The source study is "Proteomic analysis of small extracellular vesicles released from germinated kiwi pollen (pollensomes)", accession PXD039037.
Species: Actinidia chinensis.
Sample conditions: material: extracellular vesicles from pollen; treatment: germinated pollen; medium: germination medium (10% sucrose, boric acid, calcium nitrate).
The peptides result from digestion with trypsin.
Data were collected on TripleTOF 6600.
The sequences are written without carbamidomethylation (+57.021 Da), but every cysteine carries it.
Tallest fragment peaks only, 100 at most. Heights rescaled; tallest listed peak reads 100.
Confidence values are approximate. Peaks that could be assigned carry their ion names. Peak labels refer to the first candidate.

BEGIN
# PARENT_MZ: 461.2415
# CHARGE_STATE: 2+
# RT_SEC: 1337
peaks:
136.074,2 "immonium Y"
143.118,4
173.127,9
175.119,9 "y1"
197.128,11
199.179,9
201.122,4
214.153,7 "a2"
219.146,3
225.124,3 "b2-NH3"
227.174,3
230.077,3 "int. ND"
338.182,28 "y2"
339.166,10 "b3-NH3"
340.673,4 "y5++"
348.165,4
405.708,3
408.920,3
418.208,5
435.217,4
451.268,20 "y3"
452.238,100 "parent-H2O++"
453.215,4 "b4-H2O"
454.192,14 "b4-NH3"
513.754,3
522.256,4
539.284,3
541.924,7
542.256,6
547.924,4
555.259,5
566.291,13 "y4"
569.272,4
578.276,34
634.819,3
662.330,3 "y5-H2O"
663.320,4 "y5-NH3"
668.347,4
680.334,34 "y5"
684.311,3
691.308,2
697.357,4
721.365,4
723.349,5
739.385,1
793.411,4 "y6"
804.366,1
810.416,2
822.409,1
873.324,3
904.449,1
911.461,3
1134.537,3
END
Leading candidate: QLNDIYR 99%
Modified residues: none
Chemical formula: C40H64N12O13
Calculated mass: 920.4716 Da
Intensity explained: 60%
Backbone bonds with an ion: 6 of 6
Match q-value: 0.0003
Measured neutral mass: 920.468 Da
Order not fixed by the main ion series: none